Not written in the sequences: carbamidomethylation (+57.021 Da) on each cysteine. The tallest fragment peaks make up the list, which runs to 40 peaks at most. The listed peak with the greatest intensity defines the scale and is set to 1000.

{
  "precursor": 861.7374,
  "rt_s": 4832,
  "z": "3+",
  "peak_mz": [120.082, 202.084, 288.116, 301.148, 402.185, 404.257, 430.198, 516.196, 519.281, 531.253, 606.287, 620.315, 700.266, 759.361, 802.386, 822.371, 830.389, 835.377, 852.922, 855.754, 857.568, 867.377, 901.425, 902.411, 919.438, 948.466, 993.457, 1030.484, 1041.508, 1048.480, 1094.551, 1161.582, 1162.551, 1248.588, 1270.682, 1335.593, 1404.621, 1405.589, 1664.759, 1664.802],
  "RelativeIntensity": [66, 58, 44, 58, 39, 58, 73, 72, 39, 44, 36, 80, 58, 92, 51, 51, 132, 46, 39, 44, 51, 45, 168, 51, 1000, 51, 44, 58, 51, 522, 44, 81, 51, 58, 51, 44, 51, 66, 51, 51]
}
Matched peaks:
404.257 y4
519.281 y5
620.315 y6
822.371 y8
919.438 y9
1048.480 y10
1161.582 y11
1248.588 y12
202.084 b2
301.148 b3
430.198 b4
830.389 b8
901.425 b9
1335.593 b13
1664.759 b16
902.411 y9-NH3
1030.484 y10-H2O
700.266 b7-NH3
1404.621 b14-H2O
1405.589 b14-NH3
516.196 int PSDTD
120.082 imm(F)
Sequence: SNVETGEIAGTFESIQ(deam)PSDTDLGSK
Chance of being right: 99%
Modifications: deamidation on Q16
Calculated monoisotopic mass: 2582.1872 Da
Error: +1.2 ppm
Matched intensity: 77%
Backbone bonds with an ion: 13 of 24
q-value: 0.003
Measured neutral mass: 2582.190 Da
Residues whose order the peaks leave open: S1-N2, T5-I8, G10-E13, S18-D19, L22-K25

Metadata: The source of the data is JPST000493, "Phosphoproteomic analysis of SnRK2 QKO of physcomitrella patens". The sample: organism: Physcomitrella patens. Digestion was done with trypsin. Mass spectrometer used: TripleTOF 5600.